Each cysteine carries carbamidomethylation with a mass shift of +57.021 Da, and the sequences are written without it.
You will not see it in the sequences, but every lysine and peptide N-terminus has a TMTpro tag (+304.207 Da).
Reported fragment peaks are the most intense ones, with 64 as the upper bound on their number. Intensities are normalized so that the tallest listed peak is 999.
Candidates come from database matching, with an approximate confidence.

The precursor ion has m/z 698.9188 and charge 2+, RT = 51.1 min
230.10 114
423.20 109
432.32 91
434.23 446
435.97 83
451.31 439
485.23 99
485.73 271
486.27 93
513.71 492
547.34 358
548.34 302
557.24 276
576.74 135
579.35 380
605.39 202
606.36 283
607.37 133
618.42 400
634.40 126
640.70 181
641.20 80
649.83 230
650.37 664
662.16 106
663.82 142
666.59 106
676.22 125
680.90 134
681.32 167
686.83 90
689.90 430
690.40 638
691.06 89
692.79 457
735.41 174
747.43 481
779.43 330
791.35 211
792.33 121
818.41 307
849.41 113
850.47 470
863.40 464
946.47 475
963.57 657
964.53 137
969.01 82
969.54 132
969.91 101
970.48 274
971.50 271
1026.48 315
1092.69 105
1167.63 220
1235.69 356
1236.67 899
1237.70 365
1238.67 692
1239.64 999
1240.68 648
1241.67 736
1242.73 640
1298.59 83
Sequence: ELAEAQK
Confidence: 0.99
Lower-ranked matches: -
Modifications: only the fixed ones
Elemental formula: C49[13C]14H107N11[15N]4O19
Backbone bonds with an ion: 6 of 6
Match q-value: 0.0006
Ion assignments: 451.31 (y1), 579.35 (y2), 650.37 (y3), 779.43 (y4), 850.47 (y5), 963.57 (y6), 434.23 (b1), 547.34 (b2), 618.42 (b3), 747.43 (b4), 818.41 (b5), 946.47 (b6), 689.90 (prec-18^2+), 964.53 (y6 13C)

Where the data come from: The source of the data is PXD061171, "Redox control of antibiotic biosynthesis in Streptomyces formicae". Sample from Streptomyces formicae. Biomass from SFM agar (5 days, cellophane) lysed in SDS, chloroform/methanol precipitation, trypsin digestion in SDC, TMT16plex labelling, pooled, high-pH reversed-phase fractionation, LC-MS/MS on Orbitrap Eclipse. Conditions of this sample: material: whole-cell biomass; medium: SFM agar; time: 5 days growth. For digestion, trypsin was used. The fragmentation method was CID, and the measurements were made on Orbitrap Eclipse. Low-resolution MS/MS; allow 0.5 m/z on fragment masses.